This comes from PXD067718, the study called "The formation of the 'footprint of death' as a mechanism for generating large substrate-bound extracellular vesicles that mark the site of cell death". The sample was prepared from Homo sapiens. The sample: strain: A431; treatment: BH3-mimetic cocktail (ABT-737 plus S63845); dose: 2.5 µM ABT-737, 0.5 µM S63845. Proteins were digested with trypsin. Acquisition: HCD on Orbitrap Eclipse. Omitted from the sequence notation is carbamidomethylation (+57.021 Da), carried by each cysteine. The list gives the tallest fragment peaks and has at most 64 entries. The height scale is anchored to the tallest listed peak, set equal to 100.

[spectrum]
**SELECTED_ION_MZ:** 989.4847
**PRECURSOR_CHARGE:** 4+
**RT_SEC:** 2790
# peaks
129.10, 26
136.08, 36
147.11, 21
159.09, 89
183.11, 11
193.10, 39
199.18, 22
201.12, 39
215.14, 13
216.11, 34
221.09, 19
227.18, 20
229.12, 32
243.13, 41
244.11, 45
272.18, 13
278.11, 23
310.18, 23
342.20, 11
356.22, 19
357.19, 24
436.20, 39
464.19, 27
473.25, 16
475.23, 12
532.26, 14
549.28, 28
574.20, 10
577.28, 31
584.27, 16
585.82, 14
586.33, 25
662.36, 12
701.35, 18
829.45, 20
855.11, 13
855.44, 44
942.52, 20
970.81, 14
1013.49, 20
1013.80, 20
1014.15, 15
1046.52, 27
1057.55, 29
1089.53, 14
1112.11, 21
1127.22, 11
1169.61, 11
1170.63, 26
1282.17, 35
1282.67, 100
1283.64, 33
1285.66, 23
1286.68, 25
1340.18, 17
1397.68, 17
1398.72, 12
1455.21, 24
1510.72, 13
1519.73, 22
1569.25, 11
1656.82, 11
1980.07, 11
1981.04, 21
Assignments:
* 147.11 = y1+ +K
* 310.18 = y2+ +Y
* 473.25 = y3+ +Y
* 586.33 = y4+ +I
* 701.35 = y5+ +D
* 829.45 = y6+ +K
* 942.52 = y7+ +L
* 1057.55 = y8+ +D
* 1170.63 = y9+ +I
* 585.82 = y9++
* 1285.66 = y10+ +D
* 1398.72 = y11+ +L
* 1656.82 = y13+ +EE
* 1980.07 = y16+ +PLL
* 1282.17 = y21++
* 855.11 = y21+++
* 221.09 = b2+ +GY
* 278.11 = b3+ +G
* 464.19 = b4+ +W
* 577.28 = b5+ +L
* 129.10 = y1-H2O+
* 1510.72 = y25-NH3++
* 193.10 = a2+
* 436.20 = a4+
* 549.28 = a5+
* 342.20 = internal-LEV
* 356.22 = internal-LLE
* 357.19 = internal-GWL
* 584.27 = internal-PEDNK
* 136.08 = Y immonium
* 159.09 = W immonium
* 1282.67 = y21++ isotope
* 1286.68 = y10+ isotope
Sequence: GYGWLLEVEDDDPEDNKPLLEELDIDLKDIYYK
Probability correct: 99%
Lower-ranked matches: nothing close
Mods: none
Chemical formula: C180H268N38O62
Monoisotopic mass: 3953.8986 Da
Precursor error: +2.8 ppm
Share of listed intensity explained: 57%
Protein match: Protein YIPF4 (YIPF4, Q9BSR8)
Taxon: Homo sapiens
Neutral mass: 3953.910 Da
Residues whose order the peaks leave open: G1-Y2, L6-D12, P13-K17, P18-L20